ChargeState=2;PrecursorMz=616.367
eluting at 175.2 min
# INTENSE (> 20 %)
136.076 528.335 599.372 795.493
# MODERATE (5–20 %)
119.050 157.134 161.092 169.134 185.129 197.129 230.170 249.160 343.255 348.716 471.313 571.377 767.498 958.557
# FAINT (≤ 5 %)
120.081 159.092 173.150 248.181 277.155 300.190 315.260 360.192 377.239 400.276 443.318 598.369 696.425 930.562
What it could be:
1. (+229.16)-IGAGAPVYLAA (0.99)
Mods: a TMT 6/10/11-plex tag on the N-terminus; Molecular formula: C55[13C]4H95N12[15N]O15; Monoisotopic mass: 1230.7175 Da; Matched intensity: 92%; Cleavage: one end was not made by the enzyme
Fragment assignments:
y2 161.092
b1 343.255
b2 400.276
b3 471.313
b4 528.335
b5 599.372
b6 696.425
b7 795.493
b8 958.557
a1 315.260
a3 443.318
a5 571.377
a7 767.498
a8 930.562
internal LA-CO 157.134
internal PV-CO 169.134
internal LA 185.129
internal PV 197.129
internal YL-CO 249.160
internal YL 277.155
internal PVY 360.192
imm. Y 136.076
cleaved tag 230.170

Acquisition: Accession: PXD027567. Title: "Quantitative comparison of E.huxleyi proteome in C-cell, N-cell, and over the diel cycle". The sample comes from Emiliania huxleyi. The digestion used trypsin. The peptide ions were fragmented by HCD; the mass spectrometer was Q Exactive HF.